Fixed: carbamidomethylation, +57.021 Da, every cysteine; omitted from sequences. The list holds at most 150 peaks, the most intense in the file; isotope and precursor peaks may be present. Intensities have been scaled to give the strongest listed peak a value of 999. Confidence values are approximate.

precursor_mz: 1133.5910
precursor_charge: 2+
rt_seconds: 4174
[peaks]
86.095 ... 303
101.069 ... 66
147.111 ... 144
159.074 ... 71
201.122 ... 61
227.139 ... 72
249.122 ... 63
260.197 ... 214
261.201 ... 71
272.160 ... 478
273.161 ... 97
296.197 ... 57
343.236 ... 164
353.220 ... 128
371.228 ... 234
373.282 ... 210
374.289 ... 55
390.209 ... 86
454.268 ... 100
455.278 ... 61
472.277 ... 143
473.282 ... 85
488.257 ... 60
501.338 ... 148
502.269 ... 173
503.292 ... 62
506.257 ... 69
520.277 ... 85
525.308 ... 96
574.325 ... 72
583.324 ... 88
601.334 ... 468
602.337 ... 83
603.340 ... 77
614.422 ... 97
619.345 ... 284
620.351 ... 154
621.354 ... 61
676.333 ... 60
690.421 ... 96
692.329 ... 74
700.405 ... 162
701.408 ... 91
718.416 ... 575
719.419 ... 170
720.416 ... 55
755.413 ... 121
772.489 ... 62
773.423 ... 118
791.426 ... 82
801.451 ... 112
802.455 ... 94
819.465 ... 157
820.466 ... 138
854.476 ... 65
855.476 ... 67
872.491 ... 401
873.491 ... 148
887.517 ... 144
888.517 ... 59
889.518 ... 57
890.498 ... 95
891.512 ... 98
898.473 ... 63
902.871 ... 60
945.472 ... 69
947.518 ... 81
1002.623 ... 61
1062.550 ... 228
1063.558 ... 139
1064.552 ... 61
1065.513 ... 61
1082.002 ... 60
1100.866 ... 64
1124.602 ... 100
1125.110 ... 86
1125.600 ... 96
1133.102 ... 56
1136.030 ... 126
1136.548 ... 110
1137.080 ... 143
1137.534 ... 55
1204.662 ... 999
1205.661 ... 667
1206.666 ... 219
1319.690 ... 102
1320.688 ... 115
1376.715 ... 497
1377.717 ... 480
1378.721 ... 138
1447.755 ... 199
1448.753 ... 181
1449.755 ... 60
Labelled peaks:
- 1204.662: y11
- 1205.661: y11 M+1
- 718.416: b7
- 1376.715: y13
- 1377.717: y13 M+1
- 272.160: b3
- 601.334: b6-18
- 872.491: b9-18
- 86.095: Imm-L/I
- 619.345: b6
- 371.228: b4
- 1062.550: b11
- 1206.666: y11 M+2
- 260.197: y2
- 373.282: y3
- 1447.755: y14
- 1448.753: y14 M+1
- 719.419: b7 M+1
- 343.236: a4
- 700.405: b7-18
- 819.465: b8
- 620.351: b6 M+1
- 501.338: y4
- 873.491: b9-18 M+1
- 887.517: y8
- 147.111: y1
- 472.277: b5
- 1063.558: b11 M+1
- 820.466: b8 M+1
- 1378.721: y13 M+2
- 353.220: b4-18
- 1320.688: y12 M+1
- 801.451: b8-18
- 1319.690: y12
- 1124.602: precursor-18(2+)
- 454.268: b5-18
- 273.161: b3 M+1
- 614.422: y5
- 690.421: a7
- 890.498: b9
- 802.455: b8-18 M+1
- 701.408: b7-18 M+1
- 1125.110: precursor-18(2+) M+1
- 473.282: b5 M+1
- 602.337: b6-18 M+1
- 947.518: b10
- 261.201: y2 M+1
- 159.074: b2
- 249.122: internal TF
- 772.489: y7
- 201.122: internal VT
- 621.354: b6 M+2
- 1064.552: b11 M+2
- 1449.755: y14 M+2
- 888.517: y8 M+1
- 889.518: y8 M+2
- 720.416: b7 M+2
- 374.289: y3 M+1
Shortlist:
  SALVTFVTAGDPGYDASLQILK, probability 99%
Modifications: none
Molecular formula: C103H164N24O33
Monoisotopic mass: 2265.1893 Da
Error: -9.6 ppm
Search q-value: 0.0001
From protein: Tryptophan synthase alpha chain (trpA, A0ABR6V6D4)
Organism: Pseudomonas taiwanensis
Order not shown by the fragments: S1-A2, P12-Y14, A16-S17

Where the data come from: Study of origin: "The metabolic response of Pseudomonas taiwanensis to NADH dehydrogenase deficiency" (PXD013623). This sample is of Pseudomonas taiwanensis origin. Recorded for this sample: strain: VLB120; material: cells. Digested with trypsin. Tandem mass spectra were obtained on 6550 iFunnel Q-TOF LC/MS.